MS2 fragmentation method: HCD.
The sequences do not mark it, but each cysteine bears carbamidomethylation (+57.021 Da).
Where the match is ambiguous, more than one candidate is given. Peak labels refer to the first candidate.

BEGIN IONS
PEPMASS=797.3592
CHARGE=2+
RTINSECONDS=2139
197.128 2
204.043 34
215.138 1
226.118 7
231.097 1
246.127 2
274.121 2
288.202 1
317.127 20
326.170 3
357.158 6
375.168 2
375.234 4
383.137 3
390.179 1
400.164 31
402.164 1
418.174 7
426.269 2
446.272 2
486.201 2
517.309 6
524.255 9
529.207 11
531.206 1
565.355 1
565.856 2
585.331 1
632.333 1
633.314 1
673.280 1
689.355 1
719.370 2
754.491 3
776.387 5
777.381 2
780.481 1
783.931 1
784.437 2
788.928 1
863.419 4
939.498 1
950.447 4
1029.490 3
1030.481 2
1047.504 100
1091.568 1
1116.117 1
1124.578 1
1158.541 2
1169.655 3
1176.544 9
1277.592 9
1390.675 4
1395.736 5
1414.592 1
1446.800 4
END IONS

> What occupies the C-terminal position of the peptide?
Residue: arginine (R).

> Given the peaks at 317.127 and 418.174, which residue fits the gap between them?
With a residue mass of 101.048, threonine (T) matches the gap of 101.047.

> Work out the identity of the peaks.
288.20: y2+ +IR; 375.23: y3+ +S; 446.27: y4+ +A; 517.31: y5+ +A; 632.33: y6+ +D; 719.37: y7+ +S; 776.39: y8+ +G; 863.42: y9+ +S; 950.45: y10+ +S; 1047.50: y11+ +P; 524.26: y11++; 1176.54: y12+ +E; 1277.59: y13+ +T; 1390.68: y14+ +L; 204.04: b1+ +(+43.01)-C; 317.13: b2+ +L; 418.17: b3+ +T; 1029.49: y11-H2O+; 1030.48: y11-NH3+; 1158.54: y12-H2O+; 400.16: b3-H2O+; 529.21: b4-H2O+; 390.18: a3+; 197.13: int(LT-H2O); 215.14: int(LT); 231.10: int(TE); 531.21: int(PSSGSD)

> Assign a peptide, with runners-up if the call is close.
(+43.01)-CLTEPSSGSDAASIR (99%)

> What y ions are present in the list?
y2, y3, y4, y5, y6, y7, y8, y9, y10, y11, y12, y13 and y14.